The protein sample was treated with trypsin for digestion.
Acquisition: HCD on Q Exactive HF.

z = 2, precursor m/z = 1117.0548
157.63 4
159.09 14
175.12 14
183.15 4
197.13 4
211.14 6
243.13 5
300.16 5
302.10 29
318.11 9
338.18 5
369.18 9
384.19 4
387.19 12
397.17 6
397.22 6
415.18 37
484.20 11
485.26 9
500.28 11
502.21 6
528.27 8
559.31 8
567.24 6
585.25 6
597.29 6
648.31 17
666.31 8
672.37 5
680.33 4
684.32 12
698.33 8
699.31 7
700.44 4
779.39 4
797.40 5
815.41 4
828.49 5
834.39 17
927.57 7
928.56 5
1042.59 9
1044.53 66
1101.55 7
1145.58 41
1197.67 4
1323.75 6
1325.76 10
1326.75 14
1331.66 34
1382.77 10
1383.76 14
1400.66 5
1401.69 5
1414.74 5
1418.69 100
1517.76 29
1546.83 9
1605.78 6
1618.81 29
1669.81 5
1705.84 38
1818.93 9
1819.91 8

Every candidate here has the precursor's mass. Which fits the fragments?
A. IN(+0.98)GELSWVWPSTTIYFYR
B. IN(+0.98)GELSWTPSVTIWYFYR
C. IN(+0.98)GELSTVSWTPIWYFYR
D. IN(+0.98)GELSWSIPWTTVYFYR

Answer: C
Matched b and y ions by option: 9 for A, 11 for B, 16 for C and 9 for D.

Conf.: good
Marked peaks: 159.09 -> immonium W, 175.12 -> y1, 183.15 -> int. PI-CO, 211.14 -> int. PI, 243.13 -> int. EL, 300.16 -> int. GEL, 302.10 -> int. N(+0.98)GE, 338.18 -> y2, 387.19 -> a4, 397.17 -> b4-H2O, 415.18 -> b4, 485.26 -> y3, 500.28 -> a5, 528.27 -> b5, 597.29 -> b6-H2O, 648.31 -> y4, 698.33 -> b7-H2O, 797.40 -> b8-H2O, 815.41 -> b8, 834.39 -> y5, 1044.53 -> y7, 1145.58 -> y8, 1331.66 -> y9, 1418.69 -> y10, 1517.76 -> y11, 1618.81 -> y12, 1705.84 -> y13, 1818.93 -> y14